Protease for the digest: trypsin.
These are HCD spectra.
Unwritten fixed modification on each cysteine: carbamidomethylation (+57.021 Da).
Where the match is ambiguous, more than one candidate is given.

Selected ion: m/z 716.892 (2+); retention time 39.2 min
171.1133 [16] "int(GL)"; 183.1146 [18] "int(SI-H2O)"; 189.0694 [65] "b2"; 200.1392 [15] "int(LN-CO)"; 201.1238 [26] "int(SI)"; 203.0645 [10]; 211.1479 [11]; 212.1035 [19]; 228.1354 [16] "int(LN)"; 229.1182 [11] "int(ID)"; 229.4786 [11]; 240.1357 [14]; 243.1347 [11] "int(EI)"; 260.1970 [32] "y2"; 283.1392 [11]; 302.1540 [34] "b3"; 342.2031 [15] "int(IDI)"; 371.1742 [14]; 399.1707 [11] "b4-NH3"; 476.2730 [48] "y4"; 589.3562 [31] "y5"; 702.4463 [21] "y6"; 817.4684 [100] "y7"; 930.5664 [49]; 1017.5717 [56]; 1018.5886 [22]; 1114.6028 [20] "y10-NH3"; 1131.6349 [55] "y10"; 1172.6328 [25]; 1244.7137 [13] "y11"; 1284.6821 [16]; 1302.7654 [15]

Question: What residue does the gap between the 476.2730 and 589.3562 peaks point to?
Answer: They sit 113.0832 apart, and that matches leucine or isoleucine (L/I) (residue mass 113.0841).

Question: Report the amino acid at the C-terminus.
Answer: Lysine (K).

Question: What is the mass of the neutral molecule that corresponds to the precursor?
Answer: Mass (neutral) 1431.769 Da, computed as (m/z − 1.00728) × 2.

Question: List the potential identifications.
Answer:
1. MGLNSIDIISEIK | confident

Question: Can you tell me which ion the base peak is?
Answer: m/z 817.4684 corresponds to y7, i.e. the last 7 residues (DIISEIK), charge 1+.